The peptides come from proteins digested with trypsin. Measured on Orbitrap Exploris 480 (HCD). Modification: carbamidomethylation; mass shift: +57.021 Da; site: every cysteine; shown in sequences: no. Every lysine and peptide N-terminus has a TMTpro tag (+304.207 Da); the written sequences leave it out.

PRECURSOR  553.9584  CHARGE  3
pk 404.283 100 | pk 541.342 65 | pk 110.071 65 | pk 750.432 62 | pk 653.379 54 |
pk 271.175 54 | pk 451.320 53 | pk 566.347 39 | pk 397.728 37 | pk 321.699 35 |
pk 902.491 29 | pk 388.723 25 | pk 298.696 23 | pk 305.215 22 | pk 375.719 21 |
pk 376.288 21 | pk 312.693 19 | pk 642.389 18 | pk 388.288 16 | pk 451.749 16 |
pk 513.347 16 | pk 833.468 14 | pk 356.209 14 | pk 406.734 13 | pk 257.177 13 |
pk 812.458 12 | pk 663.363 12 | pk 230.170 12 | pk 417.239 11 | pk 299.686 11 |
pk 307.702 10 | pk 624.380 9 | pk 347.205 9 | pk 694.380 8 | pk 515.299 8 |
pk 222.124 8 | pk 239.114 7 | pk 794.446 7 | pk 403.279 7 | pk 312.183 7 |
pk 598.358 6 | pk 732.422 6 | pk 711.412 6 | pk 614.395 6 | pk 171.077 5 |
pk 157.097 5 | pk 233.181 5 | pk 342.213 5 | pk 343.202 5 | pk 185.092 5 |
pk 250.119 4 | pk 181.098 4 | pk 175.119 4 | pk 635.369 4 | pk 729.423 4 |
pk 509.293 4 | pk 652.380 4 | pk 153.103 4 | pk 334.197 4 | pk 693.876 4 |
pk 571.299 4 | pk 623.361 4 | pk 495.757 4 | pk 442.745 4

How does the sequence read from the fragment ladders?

A neutral mass of 1658.853 Da follows from the precursor at m/z 553.9584 with charge 3+.

y-ion series, C-terminus onward, starting at 19.018 (water plus a proton):
y1 451.320: +432.302 = K(+304.21)
y2 566.347: +115.027 = D
y3 653.379: +87.032 = S
y4 750.432: +97.053 = P
From the final y ion to the whole peptide (MH+): 909.43 = residues not identified by this step

b series, N-terminal end first, starting from the mass of a proton (1.007):
b1 404.283: +403.276 = V with the terminal +304.21
b2 541.342: +137.059 = H
b3 642.389: +101.047 = T
b4 729.423: +87.034 = S

Across the two ladders, b 729.423 to the complement of y 750.432: 181.01 = T(+79.97)

Calculated mass 1658.853 Da; matched peptide VHTST(ph)PSDK.

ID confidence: 85%
Next best: VHTS(ph)TPSDK - 15%
Peak annotations (top candidate):
y1: 451.320
y2: 566.347
y3: 653.379
y4: 750.432
y4++: 375.719
b1: 404.283
b2: 541.342
b2++: 271.175
b3: 642.389
b3++: 321.699
b4: 729.423
y3-H2O: 635.369
y4-H2O: 732.422
y5-H3PO4: 833.468
y5-H3PO4++: 417.239
b3-H2O: 624.380
b3-H2O++: 312.693
b4-H2O: 711.412
b4-H2O++: 356.209
b5-H3PO4: 812.458
b5-H3PO4++: 406.734
a1: 376.288
a2: 513.347
a3: 614.395
internal PS-CO: 157.097
internal PS: 185.092
internal HT: 239.114
imm. H: 110.071
cleaved tag: 305.215